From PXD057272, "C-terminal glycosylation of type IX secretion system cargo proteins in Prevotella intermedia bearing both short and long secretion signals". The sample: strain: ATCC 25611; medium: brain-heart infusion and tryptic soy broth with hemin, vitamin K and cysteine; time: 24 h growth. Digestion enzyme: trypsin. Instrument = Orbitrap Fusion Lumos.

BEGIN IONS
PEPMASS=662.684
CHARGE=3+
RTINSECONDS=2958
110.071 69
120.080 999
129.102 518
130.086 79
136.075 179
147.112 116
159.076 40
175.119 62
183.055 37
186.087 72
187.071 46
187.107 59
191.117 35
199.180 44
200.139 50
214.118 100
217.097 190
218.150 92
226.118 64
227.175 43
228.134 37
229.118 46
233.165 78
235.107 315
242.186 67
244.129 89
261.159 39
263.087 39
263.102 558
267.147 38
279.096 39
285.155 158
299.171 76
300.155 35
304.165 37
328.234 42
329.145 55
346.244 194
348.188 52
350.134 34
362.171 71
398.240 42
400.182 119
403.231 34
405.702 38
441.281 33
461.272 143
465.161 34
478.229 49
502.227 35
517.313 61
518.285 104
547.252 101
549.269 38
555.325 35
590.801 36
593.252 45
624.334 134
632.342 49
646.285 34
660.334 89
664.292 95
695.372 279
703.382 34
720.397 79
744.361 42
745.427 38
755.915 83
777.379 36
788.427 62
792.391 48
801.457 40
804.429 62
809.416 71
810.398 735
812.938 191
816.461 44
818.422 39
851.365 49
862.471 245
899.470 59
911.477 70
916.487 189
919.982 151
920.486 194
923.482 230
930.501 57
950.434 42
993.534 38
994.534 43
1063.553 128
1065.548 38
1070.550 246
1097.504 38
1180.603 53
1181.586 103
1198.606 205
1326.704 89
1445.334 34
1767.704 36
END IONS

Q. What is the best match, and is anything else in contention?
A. FDVNALKQFIDAYN[Deamidated]KAK - 0.99

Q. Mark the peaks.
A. 120.080 is imm F, 129.102 is y1-18, 130.086 is y1-17, 136.075 is imm Y, 147.112 is y1, 159.076 is int DA-28, 186.087 is int NA, 187.071 is int DA, 200.139 is y2-18, 214.118 is int VN, 218.150 is y2, 229.118 is int ID, 233.165 is int FI-28, 235.107 is a2, 242.186 is int LK, 244.129 is int N[Deamidated]K, 261.159 is int FI, 263.102 is b2, 279.096 is int YN[Deamidated], 285.155 is int VNA, 299.171 is int NAL, 300.155 is int IDA, 328.234 is y3-18, 329.145 is int DVN, 346.244 is y3, 348.188 is y6(2+), 350.134 is int DAY, 362.171 is b3, 398.240 is int VNAL, 400.182 is int DVNA, 405.702 is y7(2+), 441.281 is int ALKQ, 461.272 is y4, 465.161 is int DAYN[Deamidated], 478.229 is int AYN[Deamidated]K, 517.313 is int LKQF, 547.252 is b5, 590.801 is y10-18(2+), 624.334 is y5, 632.342 is a6, 660.334 is b6, 695.372 is y6, 720.397 is y12(2+), 755.915 is y13(2+), 788.427 is b7, 792.391 is y7-18, 804.429 is y14-17(2+), 810.398 is y7, 812.938 is y14(2+), 862.471 is y15(2+), 916.487 is b8, 919.982 is y16(2+), 920.486 is y16(2+) iso1, 923.482 is y8, 1063.553 is b9, 1070.550 is y9, 1180.603 is y10-18, 1181.586 is y10-17, 1198.606 is y10, 1326.704 is y11

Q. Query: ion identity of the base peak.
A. What appears at m/z 120.080 is imm F, namely the immonium ion of phenylalanine.

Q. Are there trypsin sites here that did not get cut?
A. Uncut after K7 and K15; total 2.

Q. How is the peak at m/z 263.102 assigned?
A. The ion b2 gives the peak at m/z 263.102; it corresponds to the first 2 residues (FD), charge 1+.